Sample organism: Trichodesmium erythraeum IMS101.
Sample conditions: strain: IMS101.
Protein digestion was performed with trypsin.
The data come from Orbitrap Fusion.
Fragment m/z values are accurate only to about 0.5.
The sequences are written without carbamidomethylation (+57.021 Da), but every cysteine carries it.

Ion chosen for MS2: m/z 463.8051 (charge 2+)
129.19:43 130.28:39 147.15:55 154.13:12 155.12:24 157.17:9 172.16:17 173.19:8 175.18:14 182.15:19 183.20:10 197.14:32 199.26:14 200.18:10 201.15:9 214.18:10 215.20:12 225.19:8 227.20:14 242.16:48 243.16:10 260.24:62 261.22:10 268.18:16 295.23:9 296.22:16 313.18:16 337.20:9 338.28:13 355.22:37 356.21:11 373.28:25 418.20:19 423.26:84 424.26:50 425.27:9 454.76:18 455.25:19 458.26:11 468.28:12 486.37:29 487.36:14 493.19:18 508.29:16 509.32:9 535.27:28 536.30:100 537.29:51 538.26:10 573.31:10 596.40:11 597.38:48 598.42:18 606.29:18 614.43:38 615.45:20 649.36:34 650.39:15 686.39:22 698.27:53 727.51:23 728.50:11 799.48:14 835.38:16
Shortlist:
#1 QAIQIILK [near certain]
Molecular formula: C43H79N11O11
Error: -0.4 ppm
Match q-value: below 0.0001
Species: Trichodesmium erythraeum
Order taken from the database: Q1-A2
Interpreted peaks: y(1)-H2O (129.19); y(1) (147.15); a(2) (172.16); b(2)-H2O (182.15); y(2)-H2O (242.16); y(2) (260.24); b(3)-H2O (295.23); b(3)-NH3 (296.22); b(3) (313.18); y(3)-H2O (355.22); y(3) (373.28); b(4)-H2O (423.26); precursor-H2O++ (454.76); y(4) (486.37); b(5)-H2O (536.30); y(5) (614.43); y(5) isotope (615.45); b(6)-H2O (649.36); y(6) (727.51); y(6) isotope (728.50)